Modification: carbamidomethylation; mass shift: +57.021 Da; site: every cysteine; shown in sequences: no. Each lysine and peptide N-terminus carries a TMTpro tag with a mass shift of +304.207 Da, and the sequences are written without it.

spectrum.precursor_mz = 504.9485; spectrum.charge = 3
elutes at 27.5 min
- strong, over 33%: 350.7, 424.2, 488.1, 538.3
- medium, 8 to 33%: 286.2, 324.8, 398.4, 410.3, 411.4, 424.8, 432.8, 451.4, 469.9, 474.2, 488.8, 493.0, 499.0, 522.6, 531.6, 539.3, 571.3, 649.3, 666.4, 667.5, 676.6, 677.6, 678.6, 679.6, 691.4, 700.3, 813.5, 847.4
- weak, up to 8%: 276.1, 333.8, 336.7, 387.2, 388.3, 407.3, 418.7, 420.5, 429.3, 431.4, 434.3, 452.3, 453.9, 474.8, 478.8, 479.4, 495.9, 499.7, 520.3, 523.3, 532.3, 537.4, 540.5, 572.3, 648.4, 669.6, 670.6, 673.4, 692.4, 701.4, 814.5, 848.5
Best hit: EHEFQSK (confidence 99%)
PTMs: only the fixed ones
Formula: C55[13C]14H107N13[15N]4O20
Share of listed intensity explained: 60%
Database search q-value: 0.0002
Source protein: V-type proton ATPase subunit G 2 (ATP6V1G2, O95670)
Precursor neutral mass: 1511.824 Da
Labelled peaks: [(286.2, "b2++"), (350.7, "b3++"), (398.4, "y4-H2O++"), (407.3, "y4++"), (424.2, "b4++"), (451.4, "y1"), (452.3, "y1 M+1"), (488.1, "b5++"), (499.0, "parent-H2O+++"), (520.3, "y2-H2O"), (538.3, "y2"), (539.3, "y2 M+1"), (571.3, "b2"), (572.3, "b2 M+1"), (648.4, "y3-H2O"), (649.3, "y3-NH3"), (666.4, "y3"), (667.5, "y3 M+1"), (700.3, "b3"), (701.4, "b3 M+1"), (813.5, "y4"), (814.5, "y4 M+1"), (847.4, "b4"), (848.5, "b4 M+1")]

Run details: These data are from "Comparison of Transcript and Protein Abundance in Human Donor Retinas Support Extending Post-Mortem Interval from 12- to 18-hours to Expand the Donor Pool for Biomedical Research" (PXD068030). The sample material stems from Homo sapiens. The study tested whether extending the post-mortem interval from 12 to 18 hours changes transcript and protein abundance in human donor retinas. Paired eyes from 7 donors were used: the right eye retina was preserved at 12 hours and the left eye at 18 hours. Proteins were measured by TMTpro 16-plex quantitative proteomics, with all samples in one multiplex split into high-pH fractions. Experimental condition: material: retina (macular punch inferior to fovea); mixed in multiplex: post-mortem interval 12 h and 18 h, 7 donors; fraction: high pH fraction 21% acetonitrile. Digestion enzyme: trypsin. Peptides were fragmented with CID and the spectra were recorded on Orbitrap Eclipse. Expect fragment mass errors of up to 0.5 m/z.